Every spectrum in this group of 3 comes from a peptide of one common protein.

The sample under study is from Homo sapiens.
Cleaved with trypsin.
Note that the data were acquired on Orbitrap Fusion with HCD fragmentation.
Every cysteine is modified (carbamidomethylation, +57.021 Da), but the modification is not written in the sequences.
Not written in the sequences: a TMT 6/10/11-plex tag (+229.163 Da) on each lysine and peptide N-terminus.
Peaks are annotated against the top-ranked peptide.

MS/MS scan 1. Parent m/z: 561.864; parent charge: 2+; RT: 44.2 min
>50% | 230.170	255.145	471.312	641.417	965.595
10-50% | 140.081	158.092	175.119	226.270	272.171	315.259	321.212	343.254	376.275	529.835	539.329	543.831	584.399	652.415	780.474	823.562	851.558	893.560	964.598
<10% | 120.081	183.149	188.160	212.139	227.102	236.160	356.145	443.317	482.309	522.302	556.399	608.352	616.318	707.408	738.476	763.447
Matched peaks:
175.119	y1 +R
272.171	y2 +P
482.309	y4 +PI
539.329	y5 +G
652.415	y6 +I
780.474	y7 +Q
343.254	b1 +L
471.312	b2 +Q
584.399	b3 +I
641.417	b4 +G
738.476	b5 +P
851.558	b6 +I
158.092	y1-NH3
255.145	y2-NH3
522.302	y5-NH3
763.447	y7-NH3
315.259	a1
443.317	a2
556.399	a3
823.562	a6
230.170	tag ion
Candidate: LQIGPIPR - near certain

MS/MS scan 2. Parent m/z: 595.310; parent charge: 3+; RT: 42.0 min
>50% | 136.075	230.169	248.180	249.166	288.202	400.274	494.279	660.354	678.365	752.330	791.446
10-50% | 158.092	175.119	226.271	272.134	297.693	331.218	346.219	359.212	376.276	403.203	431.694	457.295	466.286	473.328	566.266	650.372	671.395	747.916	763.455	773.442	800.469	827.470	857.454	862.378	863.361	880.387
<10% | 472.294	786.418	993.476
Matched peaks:
175.119	y1 +R
403.203	y3 +NN
566.266	y4 +Y
752.330	y6 +GE
880.387	y7 +Q
993.476	y8 +L
331.218	b1 +T
494.279	b2 +Y
678.365	b4 +PS
791.446	b5 +L
158.092	y1-NH3
272.134	y2-NH3
862.378	y7-H2O
863.361	y7-NH3
431.694	y7-H2O++
660.354	b4-H2O
773.442	b5-H2O
466.286	a2
650.372	a4
763.455	a5
136.075	imm. Y
230.169	tag ion
Candidate: TYPSLLQGEYNNR - near certain

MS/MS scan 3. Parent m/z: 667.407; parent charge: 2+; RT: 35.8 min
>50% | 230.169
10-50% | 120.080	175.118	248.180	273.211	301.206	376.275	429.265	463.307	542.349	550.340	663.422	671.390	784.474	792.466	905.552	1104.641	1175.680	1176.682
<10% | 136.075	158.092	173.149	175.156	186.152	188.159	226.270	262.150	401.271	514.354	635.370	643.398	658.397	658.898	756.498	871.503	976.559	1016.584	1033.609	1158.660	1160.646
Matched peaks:
376.275	y1 +K
463.307	y2 +S
550.340	y3 +S
663.422	y4 +L
792.466	y5 +E
905.552	y6 +L
1033.609	y7 +Q
301.206	b1 +A
429.265	b2 +Q
542.349	b3 +L
671.390	b4 +E
784.474	b5 +L
871.503	b6 +S
1016.584	y7-NH3
273.211	a1
401.271	a2
514.354	a3
643.398	a4
658.397	prec-H2O++
658.898	prec-NH3++
230.169	tag ion
Candidate: AQLELSSK - near certain

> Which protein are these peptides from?
Cytoskeleton-associated protein 2-like (CKAP2L, Q8IYA6).

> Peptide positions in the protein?
TYPSLLQGEYNNR (335-347), AQLELSSK (513-520), LQIGPIPR (664-671).

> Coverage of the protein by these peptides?
Covered residues: 29/745 (4%).